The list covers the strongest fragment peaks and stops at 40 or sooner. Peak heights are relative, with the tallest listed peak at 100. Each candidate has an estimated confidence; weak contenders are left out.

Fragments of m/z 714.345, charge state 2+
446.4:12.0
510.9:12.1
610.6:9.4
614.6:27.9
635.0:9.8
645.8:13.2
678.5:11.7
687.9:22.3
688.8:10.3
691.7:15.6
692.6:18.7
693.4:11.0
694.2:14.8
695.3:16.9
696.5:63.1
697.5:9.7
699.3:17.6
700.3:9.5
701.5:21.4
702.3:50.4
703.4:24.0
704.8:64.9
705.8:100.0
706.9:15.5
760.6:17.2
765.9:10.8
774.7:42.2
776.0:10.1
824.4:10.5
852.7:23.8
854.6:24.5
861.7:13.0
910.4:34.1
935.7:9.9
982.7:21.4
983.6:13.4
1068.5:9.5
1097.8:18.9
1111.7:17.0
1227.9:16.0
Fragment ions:
446.4: y4 or b5
614.6: y11(2+)
705.8: prec-18(2+)
854.6: y7
982.7: y8 or b9
1097.8: b10
1227.9: y11
Sequences that fit:
  SISSAQFFNDPSK | confident
Mods: none | Monoisotopic mass: 1426.6729 Da | Matched intensity: 25% | Cleavages seen: 3 of 12 | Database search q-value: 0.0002 | Neutral mass: 1426.675 Da

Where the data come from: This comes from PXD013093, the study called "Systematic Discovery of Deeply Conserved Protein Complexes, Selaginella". The sample derives from Selaginella moellendorffii. The enzyme used for digestion was trypsin. Instrument = Orbitrap Fusion Lumos. MS2 resolution: low (0.5 m/z tolerance).